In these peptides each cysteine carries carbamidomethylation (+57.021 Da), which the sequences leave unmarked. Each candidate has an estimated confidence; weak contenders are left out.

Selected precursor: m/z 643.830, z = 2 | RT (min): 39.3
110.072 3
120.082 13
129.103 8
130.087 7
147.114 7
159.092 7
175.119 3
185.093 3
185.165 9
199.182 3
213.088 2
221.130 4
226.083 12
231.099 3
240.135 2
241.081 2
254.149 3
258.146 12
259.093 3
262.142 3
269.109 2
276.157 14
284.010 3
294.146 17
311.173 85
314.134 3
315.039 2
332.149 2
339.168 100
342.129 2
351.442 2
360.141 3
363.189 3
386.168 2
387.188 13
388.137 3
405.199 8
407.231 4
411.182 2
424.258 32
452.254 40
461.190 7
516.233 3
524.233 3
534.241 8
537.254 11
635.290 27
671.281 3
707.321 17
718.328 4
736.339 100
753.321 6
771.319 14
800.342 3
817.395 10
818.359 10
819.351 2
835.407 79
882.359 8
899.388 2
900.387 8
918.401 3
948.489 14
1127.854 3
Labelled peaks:
- y1 +K, 147.114
- y2 +E, 276.157
- y3 +E, 405.199
- y4 +E, 534.241
- y5 +T, 635.290
- y6 +T, 736.339
- y7 +V, 835.407
- y8 +I, 948.489
- b2 +(-17.03)-QN, 226.083
- b3 +I, 339.168
- b4 +I, 452.254
- y1-H2O, 129.103
- y1-NH3, 130.087
- y2-H2O, 258.146
- y3-H2O, 387.188
- y4-H2O, 516.233
- y6-H2O, 718.328
- y7-H2O, 817.395
- a3, 311.173
- a4, 424.258
- internal TE-H2O, 213.088
- internal TE, 231.099
- internal EE-H2O, 241.081
- internal EE, 259.093
- internal TTE-H2O, 314.134
- internal TTE, 332.149
- internal TEE-H2O, 342.129
- internal TEE, 360.141
- internal EEE, 388.137
- internal TTEE, 461.190
ID: (-17.03)-QNIIVTTEEEK (prob. 0.99)
Mods: cyclisation to pyroglutamate on the N-terminus
Calculated mass: 1285.6402 Da
Cleavages seen: 9 of 10
Protein: Probable ATP-dependent RNA helicase DDX43 (DDX43, Q9NXZ2)
Residues: 463-473
Precursor neutral mass: 1285.645 Da
Order taken from the database: Q1-N2

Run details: Biological source: Homo sapiens. The proteins had been digested by trypsin. The fragmentation method was HCD.